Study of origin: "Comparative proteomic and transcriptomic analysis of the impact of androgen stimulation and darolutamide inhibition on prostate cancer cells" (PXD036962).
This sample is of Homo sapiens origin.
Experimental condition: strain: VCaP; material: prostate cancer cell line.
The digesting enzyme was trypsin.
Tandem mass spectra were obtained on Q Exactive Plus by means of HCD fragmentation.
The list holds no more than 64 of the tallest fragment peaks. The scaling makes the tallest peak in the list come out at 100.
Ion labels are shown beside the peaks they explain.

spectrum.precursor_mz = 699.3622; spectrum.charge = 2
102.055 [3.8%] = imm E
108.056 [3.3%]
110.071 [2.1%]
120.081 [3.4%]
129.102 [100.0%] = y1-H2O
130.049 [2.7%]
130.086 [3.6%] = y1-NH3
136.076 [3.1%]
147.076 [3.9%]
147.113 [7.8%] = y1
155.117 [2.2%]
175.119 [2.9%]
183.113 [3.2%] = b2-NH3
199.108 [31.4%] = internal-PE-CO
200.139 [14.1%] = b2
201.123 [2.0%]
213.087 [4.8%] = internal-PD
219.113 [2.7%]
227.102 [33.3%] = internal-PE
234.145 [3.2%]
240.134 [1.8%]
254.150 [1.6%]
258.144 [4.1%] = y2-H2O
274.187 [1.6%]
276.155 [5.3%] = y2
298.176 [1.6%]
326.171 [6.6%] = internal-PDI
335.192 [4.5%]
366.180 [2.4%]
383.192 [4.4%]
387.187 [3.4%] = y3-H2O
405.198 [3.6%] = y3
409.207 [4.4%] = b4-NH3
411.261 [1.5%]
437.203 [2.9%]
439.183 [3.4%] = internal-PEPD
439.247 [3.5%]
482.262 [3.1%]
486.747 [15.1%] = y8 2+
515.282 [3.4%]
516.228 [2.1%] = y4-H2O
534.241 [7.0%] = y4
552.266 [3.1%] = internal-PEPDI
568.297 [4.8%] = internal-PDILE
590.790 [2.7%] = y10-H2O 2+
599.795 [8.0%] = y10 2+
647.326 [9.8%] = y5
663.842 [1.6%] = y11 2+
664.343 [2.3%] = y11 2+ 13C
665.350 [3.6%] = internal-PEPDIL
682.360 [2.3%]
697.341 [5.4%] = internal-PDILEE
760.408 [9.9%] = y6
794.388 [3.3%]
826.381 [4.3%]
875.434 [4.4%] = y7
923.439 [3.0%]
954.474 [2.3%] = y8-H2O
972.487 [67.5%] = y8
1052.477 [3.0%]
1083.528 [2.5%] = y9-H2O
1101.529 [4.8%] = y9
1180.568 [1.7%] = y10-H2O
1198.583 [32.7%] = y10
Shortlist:
#1 AKPEPDILEEEK 0.99
Modified residues: none
Elemental formula: C61H100N14O23
Theoretical neutral mass: 1396.7086 Da
Precursor mass error: +0.9 ppm
Taxon: Homo sapiens
Precursor neutral mass: 1396.710 Da
Order not shown by the fragments: none